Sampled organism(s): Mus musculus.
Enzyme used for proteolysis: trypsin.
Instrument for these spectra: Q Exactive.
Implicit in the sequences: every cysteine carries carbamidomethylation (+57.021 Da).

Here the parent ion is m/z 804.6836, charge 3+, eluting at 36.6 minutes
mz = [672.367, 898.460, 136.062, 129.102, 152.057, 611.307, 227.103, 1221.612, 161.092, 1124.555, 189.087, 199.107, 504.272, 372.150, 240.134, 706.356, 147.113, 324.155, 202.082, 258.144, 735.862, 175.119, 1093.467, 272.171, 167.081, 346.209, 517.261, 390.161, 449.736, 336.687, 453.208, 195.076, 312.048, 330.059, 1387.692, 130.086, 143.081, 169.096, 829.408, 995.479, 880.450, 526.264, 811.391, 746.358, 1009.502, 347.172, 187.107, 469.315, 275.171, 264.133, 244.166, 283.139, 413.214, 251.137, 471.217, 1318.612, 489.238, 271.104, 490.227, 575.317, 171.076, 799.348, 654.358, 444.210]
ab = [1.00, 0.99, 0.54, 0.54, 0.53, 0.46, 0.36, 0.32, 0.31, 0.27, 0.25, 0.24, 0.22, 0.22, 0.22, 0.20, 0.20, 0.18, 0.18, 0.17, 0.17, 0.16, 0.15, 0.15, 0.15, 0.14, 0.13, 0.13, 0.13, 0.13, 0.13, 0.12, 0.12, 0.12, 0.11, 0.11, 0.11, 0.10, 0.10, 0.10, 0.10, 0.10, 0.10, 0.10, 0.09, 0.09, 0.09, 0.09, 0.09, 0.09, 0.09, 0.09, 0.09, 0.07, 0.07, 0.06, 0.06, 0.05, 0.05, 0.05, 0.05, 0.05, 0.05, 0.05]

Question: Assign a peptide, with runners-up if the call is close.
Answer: TSNSVEKT[+79.9663]PS[+79.9663]PPEPEPAGTAQK (confidence 95%)

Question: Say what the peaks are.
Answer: y1-H2O (129.102) | y1-NH3 (130.086) | y1 (147.113) | a2 (161.092) | internal PA (169.096) | b2-H2O (171.076) | internal SV (187.107) | b2 (189.087) | internal PE-CO (199.107) | internal SN (202.082) | internal PE (227.103) | y2-NH3 (258.144) | y2 (275.171) | internal PPE (324.155) | y7 2+ (336.687) | y3 (346.209) | b4-H2O (372.150) | b4 (390.161) | y9 2+ (449.736) | b5-H2O (471.217) | y5 (504.272) | internal PAGTAQ (526.264) | y6 (575.317) | y12 2+ (611.307) | y7-H2O (654.358) | y7 (672.367) | b8-H3PO4 (829.408) | y9-H2O (880.450) | y9 (898.460) | y10-H2O (1009.502) | y11 (1124.555) | y12 (1221.612) | y14-H3PO4 (1387.692)

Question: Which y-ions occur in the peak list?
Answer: y1, y2, y3, y5, y6, y7, y9, y11 and y12.

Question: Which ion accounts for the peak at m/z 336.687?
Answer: m/z 336.687 is labelled y7 2+, which refers to the last 7 residues (PAGTAQK), charge 2+.

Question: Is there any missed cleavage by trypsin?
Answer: 1 skipped, after K7.